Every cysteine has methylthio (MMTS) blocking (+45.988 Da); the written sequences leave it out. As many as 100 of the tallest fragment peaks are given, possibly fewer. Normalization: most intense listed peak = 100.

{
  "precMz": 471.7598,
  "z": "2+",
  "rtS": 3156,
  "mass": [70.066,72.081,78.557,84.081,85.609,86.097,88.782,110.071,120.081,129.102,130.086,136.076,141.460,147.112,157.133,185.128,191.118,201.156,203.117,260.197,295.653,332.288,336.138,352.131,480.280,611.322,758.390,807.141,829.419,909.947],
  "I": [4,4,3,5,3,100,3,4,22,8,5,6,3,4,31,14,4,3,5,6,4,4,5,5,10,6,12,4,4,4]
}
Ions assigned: 147.112 y1 +K | 260.197 y2 +L | 480.280 y4 +GY | 611.322 y5 +M | 758.390 y6 +F | 829.419 y7 +A | 185.128 b2 +LA | 129.102 y1-H2O | 130.086 y1-NH3 | 157.133 a2 | 336.138 int. FMG | 352.131 int. MGY | 84.081 imm K-NH3 | 86.097 imm L/I | 120.081 imm F | 136.076 imm Y
Putative IDs:
  LAFMGYLK | 99%
Modified residues: none; Molecular formula: C46H71N9O10S; Calculated monoisotopic mass: 941.5045 Da; Precursor error: +0.6 ppm; Share of listed intensity explained: 82%; Bond coverage: 6 of 7; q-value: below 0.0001; Organism: Diaphorina citri; Precursor neutral mass: 941.505 Da; Order not shown by the fragments: G5-Y6

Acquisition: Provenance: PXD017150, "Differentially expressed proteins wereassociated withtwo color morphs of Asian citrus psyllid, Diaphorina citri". Organism: Diaphorina citri. Digest: trypsin. Note that the instrument was Q Exactive.